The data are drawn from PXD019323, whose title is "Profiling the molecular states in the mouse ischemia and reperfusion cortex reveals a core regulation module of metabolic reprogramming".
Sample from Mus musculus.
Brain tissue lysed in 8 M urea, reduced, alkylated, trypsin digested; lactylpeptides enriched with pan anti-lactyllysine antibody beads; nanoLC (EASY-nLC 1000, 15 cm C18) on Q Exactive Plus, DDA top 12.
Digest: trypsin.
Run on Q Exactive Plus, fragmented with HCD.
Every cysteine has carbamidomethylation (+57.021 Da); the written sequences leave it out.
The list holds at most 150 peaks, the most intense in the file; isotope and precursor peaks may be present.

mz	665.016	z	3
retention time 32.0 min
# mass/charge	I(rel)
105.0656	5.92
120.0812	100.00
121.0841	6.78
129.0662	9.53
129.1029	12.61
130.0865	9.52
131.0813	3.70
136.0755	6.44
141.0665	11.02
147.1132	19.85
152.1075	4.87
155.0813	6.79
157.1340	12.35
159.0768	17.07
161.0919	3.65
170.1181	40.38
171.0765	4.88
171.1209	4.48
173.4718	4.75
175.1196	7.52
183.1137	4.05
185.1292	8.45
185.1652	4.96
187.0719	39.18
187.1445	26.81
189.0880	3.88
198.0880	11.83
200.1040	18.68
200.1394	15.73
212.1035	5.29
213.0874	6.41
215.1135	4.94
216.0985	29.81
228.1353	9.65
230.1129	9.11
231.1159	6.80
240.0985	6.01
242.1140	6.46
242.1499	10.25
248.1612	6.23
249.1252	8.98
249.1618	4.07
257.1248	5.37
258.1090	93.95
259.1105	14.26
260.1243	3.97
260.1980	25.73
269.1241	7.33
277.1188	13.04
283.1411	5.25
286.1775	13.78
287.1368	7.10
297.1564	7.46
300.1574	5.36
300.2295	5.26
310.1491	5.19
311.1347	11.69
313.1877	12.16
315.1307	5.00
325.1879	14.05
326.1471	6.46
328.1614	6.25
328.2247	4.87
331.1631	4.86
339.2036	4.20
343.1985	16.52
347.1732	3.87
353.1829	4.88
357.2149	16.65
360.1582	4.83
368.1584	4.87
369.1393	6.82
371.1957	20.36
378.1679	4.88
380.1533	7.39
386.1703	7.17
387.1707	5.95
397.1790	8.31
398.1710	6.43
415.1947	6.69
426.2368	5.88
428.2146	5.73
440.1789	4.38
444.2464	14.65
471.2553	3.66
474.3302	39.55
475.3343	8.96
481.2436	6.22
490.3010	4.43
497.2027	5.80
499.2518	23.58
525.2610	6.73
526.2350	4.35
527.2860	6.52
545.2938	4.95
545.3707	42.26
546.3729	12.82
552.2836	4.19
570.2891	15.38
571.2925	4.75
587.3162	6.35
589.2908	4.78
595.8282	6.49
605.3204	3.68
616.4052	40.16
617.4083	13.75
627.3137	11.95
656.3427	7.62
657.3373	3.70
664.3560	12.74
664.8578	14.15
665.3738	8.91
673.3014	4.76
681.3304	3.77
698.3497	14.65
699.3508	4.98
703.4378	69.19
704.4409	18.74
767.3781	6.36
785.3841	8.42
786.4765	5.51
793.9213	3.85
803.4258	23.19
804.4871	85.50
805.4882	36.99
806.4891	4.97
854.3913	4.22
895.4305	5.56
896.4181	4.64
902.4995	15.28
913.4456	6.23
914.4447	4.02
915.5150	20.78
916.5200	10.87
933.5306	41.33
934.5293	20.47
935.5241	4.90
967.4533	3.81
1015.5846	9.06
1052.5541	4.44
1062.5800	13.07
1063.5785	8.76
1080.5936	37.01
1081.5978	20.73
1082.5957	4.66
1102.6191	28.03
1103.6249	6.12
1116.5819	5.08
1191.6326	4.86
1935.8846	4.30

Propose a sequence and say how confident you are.
ADALQAGASQFETSAAK(hib)LK
Assignment confidence: 90%

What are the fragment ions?
immonium F = 120.08, immonium F isotope = 121.08, internal-AG = 129.07, y1-18 = 129.10, y1-17 = 130.09, y1 = 147.11, internal-AL-28 = 157.13, a2 = 159.08, internal-TS-28 = 161.09, internal-TS-18 = 171.08, internal-AL = 185.13, b2 = 187.07, internal-TS = 189.09, internal-SQ-18 = 198.09, internal-QA = 200.10, internal-SQ = 216.10, a3 = 230.11, b3-18 = 240.10, internal-TSA-18 = 242.11, internal-LQ = 242.15, internal-FE-28 = 249.13, internal-QAG = 257.12, b3 = 258.11, internal-FE-18 = 259.11, internal-TSA = 260.12, y2 = 260.20, internal-ASQ-18 = 269.12, internal-FE = 277.12, internal-AK(hib) = 286.18, internal-ASQ = 287.14, internal-DAL = 300.16, internal-K(hib)L-28 = 300.23, internal-ALQ = 313.19, internal-QAGA = 328.16, internal-K(hib)L = 328.22, internal-TSAA = 331.16, a4 = 343.20, b4-18 = 353.18, internal-AAK(hib) = 357.21, internal-FET-18 = 360.16, b4 = 371.20, internal-FET = 378.17, internal-DALQ = 428.21, internal-SAAK(hib) = 444.25, a5 = 471.26, y3 = 474.33, y3 isotope = 475.33, b5-18 = 481.24, b5 = 499.25, y4 = 545.37, y4 isotope = 546.37, b6-18 = 552.28, b6 = 570.29, b6 isotope = 571.29, y10-18(2+) = 595.83, y5 = 616.41, y5 isotope = 617.41, b7 = 627.31, b8-17 = 681.33, b8 = 698.35, b8 isotope = 699.35, y6 = 703.44, y6 isotope = 704.44, b9-18 = 767.38, b9 = 785.38, y7-18 = 786.48, y7 = 804.49, y7 isotope = 805.49, y7 2nd isotope = 806.49, b10-18 = 895.43, b10-17 = 896.42, b10 = 913.45, b10 isotope = 914.44, y8-18 = 915.52, y8-18 isotope = 916.52, y8 = 933.53, y8 isotope = 934.53, y9-18 = 1062.58, y9-18 isotope = 1063.58, y9 = 1080.59, y9 isotope = 1081.60, y9 2nd isotope = 1082.60, y10-17 = 1191.63

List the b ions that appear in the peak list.
b2, b3, b4, b5, b6, b7, b8, b9 and b10.